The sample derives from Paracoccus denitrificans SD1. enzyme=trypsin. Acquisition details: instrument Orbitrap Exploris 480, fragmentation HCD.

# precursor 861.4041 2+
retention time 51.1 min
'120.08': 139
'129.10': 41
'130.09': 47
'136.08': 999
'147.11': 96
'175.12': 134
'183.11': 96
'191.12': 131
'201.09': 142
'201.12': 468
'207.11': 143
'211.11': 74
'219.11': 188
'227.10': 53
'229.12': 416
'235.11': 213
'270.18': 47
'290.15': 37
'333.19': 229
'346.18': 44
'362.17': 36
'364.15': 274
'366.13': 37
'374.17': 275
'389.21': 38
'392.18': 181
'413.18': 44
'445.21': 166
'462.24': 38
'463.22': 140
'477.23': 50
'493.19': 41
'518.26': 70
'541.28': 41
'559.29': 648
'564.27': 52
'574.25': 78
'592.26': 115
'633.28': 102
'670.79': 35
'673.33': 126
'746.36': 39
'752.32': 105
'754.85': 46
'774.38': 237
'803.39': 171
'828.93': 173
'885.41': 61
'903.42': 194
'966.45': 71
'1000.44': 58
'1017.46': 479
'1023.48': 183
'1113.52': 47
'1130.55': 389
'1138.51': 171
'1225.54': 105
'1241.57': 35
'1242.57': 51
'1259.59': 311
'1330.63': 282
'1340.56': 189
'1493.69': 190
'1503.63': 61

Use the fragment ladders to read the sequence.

For the precursor at m/z 861.4041 in charge state 2+, the neutral mass is 1720.794 Da.

Beginning at water plus a proton (19.018), read the y ions from the C-terminus:
y1 147.11: +128.09 = K
y2 333.19: +186.08 = W
y3 462.24: +129.05 = E
y4 559.29: +97.05 = P
y5 673.33: +114.04 = N
y6 774.38: +101.05 = T
y7 903.42: +129.04 = E
y8 1017.46: +114.04 = N
y9 1130.55: +113.09 = L/I
y10 1259.59: +129.04 = E
y11 1330.63: +71.04 = A
y12 1493.69: +163.06 = Y
The whole peptide (MH+) lies 228.11 above the last y ion, matching maybe D + L/I, or E + V, or M + P; order not shown

b ions read from the N-terminal end; the starting point is a proton (1.007):
b2 229.12: +228.11 = maybe D + L/I, or E + V, or M + P; order not shown
b3 392.18: +163.06 = Y
b4 463.22: +71.04 = A
b5 592.26: +129.04 = E

Combined: [228.11]YAELNETNPEWK. These steps give only the mass of each gap. L = Leu or Ile.

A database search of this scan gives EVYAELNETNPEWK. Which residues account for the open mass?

- EV: calculated 228.111, observed 228.11
Total: 1720.794 Da calculated, 1720.794 Da from the precursor.

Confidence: very high, 99%
Ion assignments: {"y1": 147.11, "y2": 333.19, "y3": 462.24, "y4": 559.29, "y5": 673.33, "y6": 774.38, "y7": 903.42, "y8": 1017.46, "y9": 1130.55, "y10": 1259.59, "y11": 1330.63, "y12": 1493.69, "b2": 229.12, "b3": 392.18, "b4": 463.22, "b5": 592.26, "y1-H2O": 129.10, "y1-NH3": 130.09, "y4-H2O": 541.28, "y7-H2O": 885.41, "y8-NH3": 1000.44, "y9-NH3": 1113.52, "y10-H2O": 1241.57, "b2-H2O": 211.11, "b3-H2O": 374.17, "b4-H2O": 445.21, "b5-H2O": 574.25, "b11-H2O": 1242.57, "a2": 201.12, "a5": 564.27, "AE internal": 201.09, "YA-CO internal": 207.11, "PE internal": 227.10, "YA internal": 235.11, "YAE internal": 364.15, "PEW internal": 413.18, "YAEL internal": 477.23, "imm. Y": 136.08}